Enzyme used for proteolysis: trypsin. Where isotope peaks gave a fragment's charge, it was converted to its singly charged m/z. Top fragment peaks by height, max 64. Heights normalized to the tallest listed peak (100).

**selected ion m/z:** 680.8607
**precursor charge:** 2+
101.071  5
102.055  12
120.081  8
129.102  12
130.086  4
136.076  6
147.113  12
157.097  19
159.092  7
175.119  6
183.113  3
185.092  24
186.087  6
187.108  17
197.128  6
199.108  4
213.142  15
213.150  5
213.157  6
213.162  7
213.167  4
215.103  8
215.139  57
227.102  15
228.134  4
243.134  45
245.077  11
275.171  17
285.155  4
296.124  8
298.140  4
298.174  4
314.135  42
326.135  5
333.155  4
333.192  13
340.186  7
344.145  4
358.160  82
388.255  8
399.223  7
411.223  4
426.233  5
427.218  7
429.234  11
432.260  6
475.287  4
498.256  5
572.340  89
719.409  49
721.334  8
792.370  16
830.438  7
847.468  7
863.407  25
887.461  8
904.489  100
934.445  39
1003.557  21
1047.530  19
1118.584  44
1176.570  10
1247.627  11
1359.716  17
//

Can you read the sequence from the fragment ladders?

With a charge of 2+, the precursor at m/z 680.8607 amounts to 1359.707 Da as a neutral molecule.

From a start of water plus a proton (19.018), the y ions read from the C-terminal end:
y1 147.113: +128.095 = K
y 275.171: +128.058 = a gap, perhaps Q, or A + G
y 388.255: +113.084 = L/I
y 475.287: +87.032 = S
y 572.340: +97.053 = P
y 719.409: +147.069 = F
y 847.468: +128.059 = Q
y 904.489: +57.021 = G
y 1003.557: +99.068 = V
y 1118.584: +115.027 = D
y 1247.627: +129.043 = E
From the end of the y ladder to the whole peptide (MH+): 113.09 = L/I

b ions: N-terminus first, starting mass one proton (1.007):
b2 243.134: +242.127 = a gap, perhaps E + L/I, or K + N
b3 358.160: +115.026 = D

What the steps support is LEDVGQFPSL[gap 128.058]K; they leave the rest open. Read L as L or I.

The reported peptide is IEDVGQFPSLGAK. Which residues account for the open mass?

128.058 = GA (calculated 128.059)
Peptide mass: 1359.703 Da (calculated).

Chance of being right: 99%
Fragment annotation: 904.489 is y9, 572.340 is y6, 358.160 is b3, 215.139 is a2, 719.409 is y7, 243.134 is b2, 1118.584 is y11, 185.092 is int(PS), 1003.557 is y10, 157.097 is int(VG), 187.108 is int(DV-CO), 275.171 is y3, 147.113 is y1, 102.055 is immonium E, 129.102 is y1-H2O, 1247.627 is y12, 245.077 is int(ED), 388.255 is y4, 887.461 is y9-NH3, 215.103 is int(DV), 120.081 is immonium F, 847.468 is y8, 830.438 is y8-NH3, 186.087 is int(GQ), 426.233 is int(PSLGA), 101.071 is immonium Q, 326.135 is int(EDV-H2O), 130.086 is y1-NH3, 285.155 is int(VGQ), 344.145 is int(EDV), 475.287 is y5, 298.174 is int(PSL), 333.155 is int(GQF)